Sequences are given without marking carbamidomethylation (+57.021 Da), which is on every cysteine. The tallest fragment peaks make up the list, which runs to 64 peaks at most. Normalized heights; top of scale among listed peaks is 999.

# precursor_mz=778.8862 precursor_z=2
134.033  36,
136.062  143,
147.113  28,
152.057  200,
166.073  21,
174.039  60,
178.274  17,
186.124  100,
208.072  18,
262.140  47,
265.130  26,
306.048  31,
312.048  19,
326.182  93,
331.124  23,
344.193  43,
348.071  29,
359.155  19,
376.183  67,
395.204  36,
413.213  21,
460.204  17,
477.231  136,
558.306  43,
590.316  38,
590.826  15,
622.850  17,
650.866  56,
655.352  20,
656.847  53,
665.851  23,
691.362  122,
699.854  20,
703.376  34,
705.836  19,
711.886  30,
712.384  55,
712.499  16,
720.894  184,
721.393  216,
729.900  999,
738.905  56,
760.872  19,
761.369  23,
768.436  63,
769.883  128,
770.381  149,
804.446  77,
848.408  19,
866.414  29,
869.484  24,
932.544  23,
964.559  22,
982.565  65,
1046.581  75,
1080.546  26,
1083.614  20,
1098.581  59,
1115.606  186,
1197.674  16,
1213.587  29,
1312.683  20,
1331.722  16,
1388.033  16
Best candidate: GTGKS[Phospho]NKITITNDK (confident, 99%)
Mods: phosphorylation on S5; Calculated mass: 1555.7607 Da; Mass error: -1.8 ppm; Intensity explained: 67%; Precursor neutral mass: 1555.758 Da
Annotation: y1 (147.113), internal GK (186.124), y2 (262.140), b4-H2O (326.182), internal TND (331.124), b4 (344.193), y3-NH3 (359.155), y3 (376.183), b5-H3PO4 (413.213), y4-NH3 (460.204), y4 (477.231), y10-H3PO4 2+ (558.306), y5 (590.316), y12-H3PO4 2+ (650.866), b7-H3PO4 (655.352), b13-H3PO4 2+ (656.847), y6 (691.362), y12 2+ (699.854), b13 2+ (705.836), parent-H3PO4 2+ (729.900), b8-H3PO4 (768.436), parent-H2O 2+ (769.883), parent-NH3 2+ (770.381), y7 (804.446), b8-H2O (848.408), b8 (866.414), b9-H3PO4 (869.484), y8 (932.544), b10-H3PO4 (982.565), y9 (1046.581), b10 (1080.546), b11-H3PO4 (1083.614), y10-H3PO4 (1115.606), y10 (1213.587), b13-H3PO4 (1312.683)

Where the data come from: Organisms in this study: Saccharomyces cerevisiae and Homo sapiens. Conditions of this sample: extract: phosphopeptides (Fe(III)-IMAC enrichment). The data come from Orbitrap Fusion Lumos.